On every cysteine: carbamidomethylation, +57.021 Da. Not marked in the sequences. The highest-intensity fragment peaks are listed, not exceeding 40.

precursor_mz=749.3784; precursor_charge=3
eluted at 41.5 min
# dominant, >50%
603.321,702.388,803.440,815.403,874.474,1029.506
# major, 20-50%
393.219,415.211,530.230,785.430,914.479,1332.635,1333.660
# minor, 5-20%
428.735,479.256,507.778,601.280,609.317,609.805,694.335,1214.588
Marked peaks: y3 = 415.211, y4 = 530.230, y5 = 601.280, y7 = 815.403, y8 = 914.479, y9 = 1029.506, y11 = 1214.588, b5 = 603.321, b6 = 702.388, b7 = 803.440, b8 = 874.474, b12(2+) = 609.317, b13 = 1332.635, b7-H2O = 785.430, b7-H2O(2+) = 393.219, b8-H2O(2+) = 428.735, b9-H2O(2+) = 479.256, b10-H2O(2+) = 507.778
Proposed sequence: RADIFVTATGNADVITADHMK
Confidence: confident
PTMs: none | Elemental formula: C96H156N28O32S | Error: -1.2 ppm | Matched intensity: 93%

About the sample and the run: Sample conditions: organism: biofilm bacterial community (Sphingomonas, Caulobacter, Acidovorax); material: biofilm scraped from pool wall; setting: storage pool for radioactive materials in a nuclear facility. Proteolytic enzyme: trypsin. The spectra were recorded on Q Exactive HF.